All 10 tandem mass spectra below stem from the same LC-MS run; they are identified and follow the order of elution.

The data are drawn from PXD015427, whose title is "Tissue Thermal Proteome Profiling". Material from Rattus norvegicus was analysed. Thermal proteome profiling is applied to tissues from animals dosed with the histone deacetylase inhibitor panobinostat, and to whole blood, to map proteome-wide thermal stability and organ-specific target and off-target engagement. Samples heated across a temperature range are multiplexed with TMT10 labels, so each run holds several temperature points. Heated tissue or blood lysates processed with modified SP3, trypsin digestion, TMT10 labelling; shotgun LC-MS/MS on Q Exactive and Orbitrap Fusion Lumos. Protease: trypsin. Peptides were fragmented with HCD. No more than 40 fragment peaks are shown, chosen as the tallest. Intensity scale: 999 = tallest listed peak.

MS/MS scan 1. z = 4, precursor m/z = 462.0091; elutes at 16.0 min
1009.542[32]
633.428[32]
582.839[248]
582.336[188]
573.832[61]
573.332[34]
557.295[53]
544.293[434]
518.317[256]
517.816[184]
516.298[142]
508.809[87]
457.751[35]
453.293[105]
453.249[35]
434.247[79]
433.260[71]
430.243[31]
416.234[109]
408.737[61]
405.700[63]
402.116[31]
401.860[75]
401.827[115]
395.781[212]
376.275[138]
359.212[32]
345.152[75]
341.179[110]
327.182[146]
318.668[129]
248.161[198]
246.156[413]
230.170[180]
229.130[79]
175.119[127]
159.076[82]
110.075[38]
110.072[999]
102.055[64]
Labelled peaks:
ion	m/z
Imm-E	102.055
Imm-H	110.072
cleaved tag	230.170
b4++	341.179
b1+	359.212
y1+	376.275
y3++	395.781
b5++	405.700
b2+	416.234
y7+++	434.247
y4++	453.293
y5-H2O++	508.809
a3+	516.298
y5++	517.816
y5++ isotope	518.317
b3+	544.293
y6-H2O++	573.332
y6-H2O++ isotope	573.832
y6++	582.336
y6++ isotope	582.839
Candidates, best first:
#1 (+229.16)-EGQHEEDGK(+229.16)K(+229.16) at M+1 [almost certain, 99%]
PTMs: a TMT 6/10/11-plex tag on the N-terminus, a TMT 6/10/11-plex tag on K9 and a TMT 6/10/11-plex tag on K10 | Molecular formula: C70[13C]12H133N18[15N]3O26 | Explained intensity: 67% | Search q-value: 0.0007

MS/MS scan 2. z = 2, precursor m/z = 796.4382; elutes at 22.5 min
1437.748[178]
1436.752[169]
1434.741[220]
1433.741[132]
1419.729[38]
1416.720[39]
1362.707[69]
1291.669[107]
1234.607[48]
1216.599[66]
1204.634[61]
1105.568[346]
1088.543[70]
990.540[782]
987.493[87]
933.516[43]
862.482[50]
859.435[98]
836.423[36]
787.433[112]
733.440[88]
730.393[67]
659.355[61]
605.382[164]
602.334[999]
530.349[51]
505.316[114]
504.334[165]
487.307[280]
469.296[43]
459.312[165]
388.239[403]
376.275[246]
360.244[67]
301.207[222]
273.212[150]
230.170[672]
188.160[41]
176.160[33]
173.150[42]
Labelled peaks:
ion	m/z
cleaved tag	230.170
a1+	273.212
b1+	301.207
a2+	360.244
y1+	376.275
b2+	388.239
a3+	459.312
b3-H2O+	469.296
b3+	487.307
y2+	504.334
b4+	602.334
y3+	605.382
b5+	659.355
b6+	730.393
y4+	733.440
parent-H2O++	787.433
b7+	859.435
y5+	862.482
y6+	933.516
b8+	987.493
y7+	990.540
b9+	1088.543
y8+	1105.568
y9+	1204.634
b10+	1216.599
y10+	1291.669
Candidates, best first:
#1 (+229.16)-ASVN(+0.98)GAEQTQK(+229.16) [almost certain, 99%]
PTMs: a TMT 6/10/11-plex tag on the N-terminus, deamidation on N4 and a TMT 6/10/11-plex tag on K11 | Molecular formula: C61[13C]8H116N16[15N]2O24 | Mass error: -0.0 ppm | Explained intensity: 82% | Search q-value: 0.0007

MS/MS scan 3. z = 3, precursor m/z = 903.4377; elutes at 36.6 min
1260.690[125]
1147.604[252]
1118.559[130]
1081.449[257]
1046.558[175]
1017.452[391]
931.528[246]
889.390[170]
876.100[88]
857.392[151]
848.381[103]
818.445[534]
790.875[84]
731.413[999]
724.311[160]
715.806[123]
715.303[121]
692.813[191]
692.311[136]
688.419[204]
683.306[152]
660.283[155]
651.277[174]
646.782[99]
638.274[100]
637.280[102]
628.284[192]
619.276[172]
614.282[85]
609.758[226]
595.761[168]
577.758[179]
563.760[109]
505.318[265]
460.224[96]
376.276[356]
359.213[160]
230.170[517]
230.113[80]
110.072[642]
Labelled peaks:
ion	m/z
Imm-H	110.072
int(TQ)	230.113
cleaved tag	230.170
b1+	359.213
y1+	376.276
y2+	505.318
b9++	609.758
b10-H2O++	651.277
b10++	660.283
b11-H2O++	715.303
b11-H2O++ isotope	715.806
b11++	724.311
y4+	731.413
y5+	818.445
y6+	931.528
b8-CH4SO+	1017.452
y7+	1046.558
b8+	1081.449
y8+	1147.604
y9+	1260.690
Candidates, best first:
#1 (+229.16)-EM(+15.99)C(+57.02)VSGGDHTQLTDLSPEEK(+229.16) at M+1 [almost certain, 99%]
PTMs: a TMT 6/10/11-plex tag on the N-terminus, oxidation on M2, carbamidomethylation on C3 and a TMT 6/10/11-plex tag on K20 | Molecular formula: C106[13C]8H185N27[15N]2O42S2 | Explained intensity: 69% | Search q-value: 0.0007

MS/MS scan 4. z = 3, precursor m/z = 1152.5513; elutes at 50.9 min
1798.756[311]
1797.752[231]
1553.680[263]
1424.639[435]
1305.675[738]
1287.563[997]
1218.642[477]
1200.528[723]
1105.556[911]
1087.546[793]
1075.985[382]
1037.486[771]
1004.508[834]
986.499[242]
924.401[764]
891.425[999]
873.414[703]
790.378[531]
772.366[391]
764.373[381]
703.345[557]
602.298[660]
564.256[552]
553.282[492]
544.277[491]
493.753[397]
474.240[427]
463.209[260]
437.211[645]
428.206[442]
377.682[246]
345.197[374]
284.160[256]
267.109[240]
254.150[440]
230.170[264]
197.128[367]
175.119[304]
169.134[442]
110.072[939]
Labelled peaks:
ion	m/z
Imm-H	110.072
int(PV-CO)	169.134
y1+	175.119
int(PV)	197.128
cleaved tag	230.170
int(PVG)	254.150
int(EH)	267.109
int(SPV)	284.160
b1+	345.197
y3+	463.209
b2+	474.240
y4+	564.256
b4+	602.298
b5+	703.345
y6+	764.373
b6-H2O+	772.366
b6+	790.378
b7-H2O+	873.414
b7+	891.425
y7+	924.401
b8-H2O+	986.499
b8+	1004.508
y8+	1037.486
b9-H2O+	1087.546
b9+	1105.556
b10+	1218.642
b11+	1305.675
y11+	1424.639
y12+	1553.680
y14+	1797.752
y14+ isotope	1798.756
Candidates, best first:
#1 (+229.16)-DEGATSTLTLSPVGVEDEHSYLC(+57.02)TVTC(+57.02)QR at M+1 [almost certain, 99%]
PTMs: a TMT 6/10/11-plex tag on the N-terminus, carbamidomethylation on C23 and carbamidomethylation on C27 | Molecular formula: C141[13C]4H233N38[15N]O54S2 | Explained intensity: 77% | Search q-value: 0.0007

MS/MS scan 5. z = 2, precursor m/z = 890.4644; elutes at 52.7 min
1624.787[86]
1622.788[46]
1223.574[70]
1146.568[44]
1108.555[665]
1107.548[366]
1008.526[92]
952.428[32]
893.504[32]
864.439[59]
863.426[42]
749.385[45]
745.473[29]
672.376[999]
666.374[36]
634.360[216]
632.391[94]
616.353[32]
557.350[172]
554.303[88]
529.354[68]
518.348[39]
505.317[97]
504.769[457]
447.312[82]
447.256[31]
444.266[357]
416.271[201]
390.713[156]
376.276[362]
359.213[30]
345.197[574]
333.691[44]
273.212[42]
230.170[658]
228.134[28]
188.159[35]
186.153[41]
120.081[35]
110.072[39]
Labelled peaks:
ion	m/z
Imm-F	120.081
cleaved tag	230.170
b1+	345.197
y1+	376.276
a2+	416.271
b2+	444.266
y2+	505.317
a3+	529.354
b3+	557.350
y3-H2O+	616.353
y3+	634.360
b4+	672.376
y4+	749.385
y5+	863.426
y7+	1107.548
y7+ isotope	1108.555
Candidates, best first:
#1 (+229.16)-DVLDPFNDEEK(+229.16) at M+1 [almost certain, 99%]
PTMs: a TMT 6/10/11-plex tag on the N-terminus and a TMT 6/10/11-plex tag on K11 | Molecular formula: C73[13C]8H125N15[15N]2O27 | Explained intensity: 74% | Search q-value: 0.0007

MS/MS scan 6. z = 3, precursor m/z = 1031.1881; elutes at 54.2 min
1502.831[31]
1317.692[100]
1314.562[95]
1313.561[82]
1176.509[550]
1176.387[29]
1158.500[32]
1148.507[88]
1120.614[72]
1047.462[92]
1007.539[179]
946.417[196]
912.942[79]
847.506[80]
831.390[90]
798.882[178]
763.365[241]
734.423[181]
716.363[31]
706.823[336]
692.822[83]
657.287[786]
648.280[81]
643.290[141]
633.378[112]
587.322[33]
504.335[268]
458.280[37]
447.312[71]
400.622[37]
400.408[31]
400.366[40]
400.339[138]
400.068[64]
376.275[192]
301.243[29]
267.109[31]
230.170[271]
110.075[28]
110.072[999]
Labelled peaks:
ion	m/z
Imm-H	110.072
cleaved tag	230.170
int(EH)	267.109
a1+	301.243
y1+	376.275
y2+	447.312
b2+	458.280
y3+	504.335
b3+	587.322
y4+	633.378
b9-H2O++	648.280
b9++	657.287
b10++	706.823
b4+	716.363
y5+	734.423
b11++	763.365
b12++	798.882
b5+	831.390
y6+	847.506
b6+	946.417
y7+	1007.539
b7+	1047.462
y8+	1120.614
a8+	1148.507
b8-H2O+	1158.500
b8+	1176.509
b9+	1313.561
b9+ isotope	1314.562
y10-CH4SO+	1317.692
Candidates, best first:
#1 (+229.16)-VEEEDDTEHVLALNM(+15.99)LC(+57.02)LTEGAK(+229.16) at M+1 [highly likely, 95%]
#2 (+229.16)-VEEEDDTEHVLALN(+0.98)M(+15.99)LC(+57.02)LTEGAK(+229.16) [less likely, 5%]
Deamidation and a 13C precursor both add about 1 Da.
PTMs: a TMT 6/10/11-plex tag on the N-terminus, oxidation on M15, carbamidomethylation on C17 and a TMT 6/10/11-plex tag on K23 | Molecular formula: C125[13C]8H218N30[15N]2O47S2 | Explained intensity: 89% | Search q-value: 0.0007

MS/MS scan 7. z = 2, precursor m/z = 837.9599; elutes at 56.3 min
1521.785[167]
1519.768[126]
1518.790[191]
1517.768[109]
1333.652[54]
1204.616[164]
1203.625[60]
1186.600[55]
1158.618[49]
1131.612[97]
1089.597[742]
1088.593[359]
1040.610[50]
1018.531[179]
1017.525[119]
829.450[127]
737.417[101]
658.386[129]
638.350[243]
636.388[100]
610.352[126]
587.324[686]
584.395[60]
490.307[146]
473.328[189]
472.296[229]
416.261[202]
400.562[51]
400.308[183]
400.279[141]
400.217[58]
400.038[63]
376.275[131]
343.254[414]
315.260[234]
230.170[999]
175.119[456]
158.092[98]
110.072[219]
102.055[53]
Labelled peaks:
ion	m/z
Imm-E	102.055
y1-NH3+	158.092
y1+	175.119
cleaved tag	230.170
a1+	315.260
b1+	343.254
y3+	416.261
b2+	472.296
b3+	587.324
y5+	658.386
parent-NH3++	829.450
b7+	1017.525
y9+	1088.593
y10-NH3+	1186.600
y10+	1203.625
Candidates, best first:
#1 (+229.16)-LEN(+0.98)SLTELEQLR [almost certain, 99%]
PTMs: a TMT 6/10/11-plex tag on the N-terminus and deamidation on N3 | Molecular formula: C69[13C]4H124N17[15N]O26 | Mass error: +0.8 ppm | Explained intensity: 53% | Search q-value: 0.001

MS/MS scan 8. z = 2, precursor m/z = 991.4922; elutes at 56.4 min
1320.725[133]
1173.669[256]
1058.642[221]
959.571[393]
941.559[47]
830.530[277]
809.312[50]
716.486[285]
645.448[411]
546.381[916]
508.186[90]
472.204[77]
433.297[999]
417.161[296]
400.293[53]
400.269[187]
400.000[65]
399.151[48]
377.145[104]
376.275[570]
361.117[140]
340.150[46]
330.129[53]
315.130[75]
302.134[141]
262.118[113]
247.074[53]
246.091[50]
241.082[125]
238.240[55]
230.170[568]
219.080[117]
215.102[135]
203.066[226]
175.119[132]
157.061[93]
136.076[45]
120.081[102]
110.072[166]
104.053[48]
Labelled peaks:
ion	m/z
Imm-M	104.053
Imm-F	120.081
b2+	203.066
int(DV)	215.102
int(DM-CO)	219.080
cleaved tag	230.170
int(MN)	246.091
int(DM)	247.074
int(NF)	262.118
b3+	302.134
int(ENA)	315.130
int(DVD)	330.129
int(DMN)	361.117
y1+	376.275
int(NFD)	377.145
b4-H2O+	399.151
b4+	417.161
y2+	433.297
int(DMNF)	508.186
y3+	546.381
y4+	645.448
y5+	716.486
b7+	809.312
y6+	830.530
y7-H2O+	941.559
y7+	959.571
y8+	1058.642
y9+	1173.669
y10+	1320.725
Candidates, best first:
#1 SDVDMNFDVENAVLGK(+229.16) [almost certain, 99%]
PTMs: a TMT 6/10/11-plex tag on K16 | Molecular formula: C82[13C]4H137N20[15N]O30S | Mass error: +1.7 ppm | Explained intensity: 87% | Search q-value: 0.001

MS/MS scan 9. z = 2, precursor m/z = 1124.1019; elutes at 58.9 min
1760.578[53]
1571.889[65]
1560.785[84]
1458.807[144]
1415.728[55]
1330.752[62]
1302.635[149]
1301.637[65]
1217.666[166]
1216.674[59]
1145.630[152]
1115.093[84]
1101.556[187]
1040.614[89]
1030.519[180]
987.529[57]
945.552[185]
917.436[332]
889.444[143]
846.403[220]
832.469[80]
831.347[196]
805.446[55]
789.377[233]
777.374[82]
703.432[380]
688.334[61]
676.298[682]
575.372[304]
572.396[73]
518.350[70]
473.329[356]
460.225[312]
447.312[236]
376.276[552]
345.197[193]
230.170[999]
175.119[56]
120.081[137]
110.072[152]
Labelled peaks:
ion	m/z
cleaved tag	230.170
b1+	345.197
y1+	376.276
y2+	447.312
b2+	460.225
y3+	518.350
y4+	575.372
b4+	676.298
y6+	703.432
b5+	789.377
y7+	832.469
b6+	846.403
a7+	889.444
b7+	917.436
y8+	945.552
b8+	1030.519
b9+	1101.556
parent-NH3++	1115.093
y10+	1145.630
y11+	1216.674
b11+	1301.637
b11+ isotope	1302.635
Candidates, best first:
#1 (+229.16)-DDTDLGALAAEIEGAGAAK(+229.16) at M+1 [almost certain, 99%]
PTMs: a TMT 6/10/11-plex tag on the N-terminus and a TMT 6/10/11-plex tag on K19 | Molecular formula: C90[13C]8H162N22[15N]2O35 | Explained intensity: 75% | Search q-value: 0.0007

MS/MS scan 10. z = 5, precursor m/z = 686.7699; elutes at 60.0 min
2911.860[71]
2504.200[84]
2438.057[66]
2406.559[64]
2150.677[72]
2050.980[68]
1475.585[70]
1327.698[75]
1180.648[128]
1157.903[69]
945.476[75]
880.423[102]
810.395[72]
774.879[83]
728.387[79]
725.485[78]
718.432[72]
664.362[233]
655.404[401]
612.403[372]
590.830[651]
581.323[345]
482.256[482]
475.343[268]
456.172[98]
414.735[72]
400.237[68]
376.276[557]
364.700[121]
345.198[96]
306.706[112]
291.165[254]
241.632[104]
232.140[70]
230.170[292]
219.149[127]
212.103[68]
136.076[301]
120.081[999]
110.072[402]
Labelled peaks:
ion	m/z
Imm-H	110.072
Imm-F	120.081
Imm-Y	136.076
int(PN)	212.103
cleaved tag	230.170
b2++	241.632
b3++	291.165
y3++	306.706
b1+	345.198
b4++	364.700
y1+	376.276
int(PNED)	456.172
y2+	475.343
b2+	482.256
b3+	581.323
y8++	590.830
y3+	612.403
y9++	664.362
y4+	725.485
b4+	728.387
b15++	945.476
y8+	1180.648
Candidates, best first:
#1 (+229.16)-DHVFVYFTDHGATGILVFPNEDLHVK(+229.16) at M+1 [highly likely, 90%]
PTMs: a TMT 6/10/11-plex tag on the N-terminus and a TMT 6/10/11-plex tag on K26 | Molecular formula: C155[13C]8H240N36[15N]2O43 | Explained intensity: 78% | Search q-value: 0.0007